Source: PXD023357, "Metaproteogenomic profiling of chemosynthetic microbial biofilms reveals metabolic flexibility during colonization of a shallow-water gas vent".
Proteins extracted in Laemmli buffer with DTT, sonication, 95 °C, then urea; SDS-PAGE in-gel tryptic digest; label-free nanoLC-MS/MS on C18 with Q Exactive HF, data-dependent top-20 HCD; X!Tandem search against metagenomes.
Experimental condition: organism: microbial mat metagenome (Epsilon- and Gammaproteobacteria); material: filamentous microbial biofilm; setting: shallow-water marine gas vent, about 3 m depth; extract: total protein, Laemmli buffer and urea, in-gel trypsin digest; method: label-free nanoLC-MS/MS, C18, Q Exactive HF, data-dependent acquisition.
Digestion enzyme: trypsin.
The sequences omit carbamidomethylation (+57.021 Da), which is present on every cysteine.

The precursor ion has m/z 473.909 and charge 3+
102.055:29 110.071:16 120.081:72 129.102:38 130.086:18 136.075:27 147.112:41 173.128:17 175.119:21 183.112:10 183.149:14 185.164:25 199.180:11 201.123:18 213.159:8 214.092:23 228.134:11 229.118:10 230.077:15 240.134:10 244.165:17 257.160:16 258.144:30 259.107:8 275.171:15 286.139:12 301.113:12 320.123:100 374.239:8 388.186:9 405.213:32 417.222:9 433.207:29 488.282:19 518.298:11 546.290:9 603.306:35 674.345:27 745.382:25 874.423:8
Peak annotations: 102.06: immonium E, 120.08: immonium F, 129.10: y1-H2O, 130.09: y1-NH3, 147.11: y1, 201.12: int N(deam)L-CO, 228.13: int VQ, 229.12: int N(deam)L, 230.08: int DN, 257.16: y2-H2O, 258.14: y2-NH3, 275.17: y2, 286.14: int GN(deam)L, 301.11: int ADN, 320.12: b3, 374.24: y3, 405.21: a4, 433.21: b4, 488.28: y4, 518.30: a5, 546.29: b5, 603.31: y5, 674.35: y6, 745.38: y7, 874.42: y8
Best hit: FGN(deam)LIEAADNVQK 95%
Calculated monoisotopic mass: 1418.7042 Da
Measured neutral mass: 1418.705 Da